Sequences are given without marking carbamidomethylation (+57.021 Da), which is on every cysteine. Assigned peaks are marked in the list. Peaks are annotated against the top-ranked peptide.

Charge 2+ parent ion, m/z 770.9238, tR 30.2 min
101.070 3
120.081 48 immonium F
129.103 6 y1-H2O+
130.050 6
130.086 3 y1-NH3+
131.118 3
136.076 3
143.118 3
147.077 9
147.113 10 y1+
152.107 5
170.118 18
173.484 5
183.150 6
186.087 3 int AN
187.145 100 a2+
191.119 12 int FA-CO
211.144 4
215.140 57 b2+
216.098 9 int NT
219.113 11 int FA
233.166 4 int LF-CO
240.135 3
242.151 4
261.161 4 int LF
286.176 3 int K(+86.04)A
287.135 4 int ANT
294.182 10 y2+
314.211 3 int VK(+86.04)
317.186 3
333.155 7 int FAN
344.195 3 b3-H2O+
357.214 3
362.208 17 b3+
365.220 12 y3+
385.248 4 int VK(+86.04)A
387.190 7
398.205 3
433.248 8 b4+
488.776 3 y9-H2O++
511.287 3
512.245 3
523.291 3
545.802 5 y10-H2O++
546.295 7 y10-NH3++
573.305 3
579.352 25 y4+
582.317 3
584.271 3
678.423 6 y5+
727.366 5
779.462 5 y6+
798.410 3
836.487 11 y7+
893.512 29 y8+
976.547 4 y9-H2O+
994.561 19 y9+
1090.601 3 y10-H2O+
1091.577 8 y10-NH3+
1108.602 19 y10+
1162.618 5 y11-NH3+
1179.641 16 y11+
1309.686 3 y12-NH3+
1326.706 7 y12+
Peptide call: TLFANTGGTVK(+86.04)AFK
Chance of being right: 90%
Formula: C71H113N17O21; Calculated monoisotopic mass: 1539.8297 Da; Intensity explained: 82%; Taxon: Mus musculus; Neutral mass: 1539.833 Da

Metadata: Organism: Mus musculus. The proteins were cleaved with trypsin. Acquired on Q Exactive Plus with HCD.